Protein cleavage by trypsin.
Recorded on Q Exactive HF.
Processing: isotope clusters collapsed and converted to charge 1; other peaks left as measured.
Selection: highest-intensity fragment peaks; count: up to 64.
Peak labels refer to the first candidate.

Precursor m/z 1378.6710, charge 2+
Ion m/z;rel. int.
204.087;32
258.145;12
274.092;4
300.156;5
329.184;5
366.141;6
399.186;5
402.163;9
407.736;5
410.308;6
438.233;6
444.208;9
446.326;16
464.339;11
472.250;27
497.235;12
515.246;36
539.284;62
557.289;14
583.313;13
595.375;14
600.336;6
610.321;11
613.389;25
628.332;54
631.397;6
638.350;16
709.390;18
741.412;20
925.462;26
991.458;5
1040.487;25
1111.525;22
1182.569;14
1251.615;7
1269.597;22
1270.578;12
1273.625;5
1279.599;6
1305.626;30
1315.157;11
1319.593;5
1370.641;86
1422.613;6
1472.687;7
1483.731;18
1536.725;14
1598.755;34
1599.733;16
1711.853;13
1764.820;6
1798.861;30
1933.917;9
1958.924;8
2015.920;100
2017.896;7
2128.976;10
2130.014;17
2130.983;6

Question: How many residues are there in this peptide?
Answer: It has 27 residues.

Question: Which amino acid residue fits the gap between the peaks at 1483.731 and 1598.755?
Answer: Peak-to-peak difference 115.024; matches aspartate (D), residue mass 115.027.

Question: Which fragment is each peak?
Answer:
mz,ion
438.233,y(3)
539.284,y(4)
638.350,y(5)
709.390,y(6)
925.462,y(8)
1040.487,y(9)
1111.525,y(10)
1182.569,y(11)
1269.597,y(12)
1370.641,y(13)
1483.731,y(14)
1598.755,y(15)
1711.853,y(16)
1798.861,y(17)
1958.924,y(18)
2015.920,y(19)
2128.976,y(20)
300.156,b(3)
444.208,b(5)
515.246,b(6)
628.332,b(7)
741.412,b(8)
1273.625,b(13)
258.145,y(2)-NH3
497.235,b(6)-H2O
610.321,b(7)-H2O
600.336,a(7)
329.184,int SGAL

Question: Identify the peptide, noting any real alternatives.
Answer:
- ALDSGALLGC[+57.0215]SIDITSAADSEAVTYQK [confident, 99%]

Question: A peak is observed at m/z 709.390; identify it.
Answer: That's y(6) at m/z 709.390, in other words the last 6 residues (AVTYQK), charge 1+.

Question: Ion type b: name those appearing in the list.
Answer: b3, b5, b6, b7, b8 and b13.

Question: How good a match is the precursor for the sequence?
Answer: Calculated m/z 1378.6684 implies an error of +1.9 ppm.